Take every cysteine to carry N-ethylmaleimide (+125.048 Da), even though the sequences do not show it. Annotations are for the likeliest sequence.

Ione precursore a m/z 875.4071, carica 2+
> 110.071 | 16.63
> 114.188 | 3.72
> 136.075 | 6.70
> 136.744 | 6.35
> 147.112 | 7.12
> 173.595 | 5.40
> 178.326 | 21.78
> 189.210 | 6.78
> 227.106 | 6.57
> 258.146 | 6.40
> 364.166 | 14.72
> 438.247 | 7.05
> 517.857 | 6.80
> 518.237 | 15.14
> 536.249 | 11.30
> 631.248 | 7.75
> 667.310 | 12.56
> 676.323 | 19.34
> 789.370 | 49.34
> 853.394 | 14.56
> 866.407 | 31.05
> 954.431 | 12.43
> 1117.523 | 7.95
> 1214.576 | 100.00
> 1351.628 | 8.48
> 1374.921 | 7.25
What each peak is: 110.071: immonium H, 136.075: immonium Y, 147.112: y1, 227.106: internal PE, 258.146: y2-H2O, 364.166: internal PEH, 518.237: b5-H2O, 536.249: b5, 667.310: y13-H2O²⁺, 676.323: y13²⁺, 789.370: y15²⁺, 853.394: b8, 866.407: precursor-H2O²⁺, 954.431: b9, 1117.523: y11, 1214.576: y12, 1351.628: y13
Hits:
- ATPEHPYGTTAGGYAEK - 90%
Elemental formula: C77H112N20O27; Intensity explained: 82%; Bonds covered: 7 of 16; Specificity: one end was not made by the enzyme; Order taken from the database: A1-T2, P3-E4, Y7-G8, T10-E16

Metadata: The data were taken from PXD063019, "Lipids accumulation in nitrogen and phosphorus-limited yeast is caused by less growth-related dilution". Species listed for the study: Yarrowia lipolytica and Rhodotorula toruloides. Sample details: strain: IFO0880; material: cells; method: label-free data-dependent acquisition, Orbitrap Fusion Lumos. Enzymatic digestion was performed using trypsin. The method of fragmentation was HCD.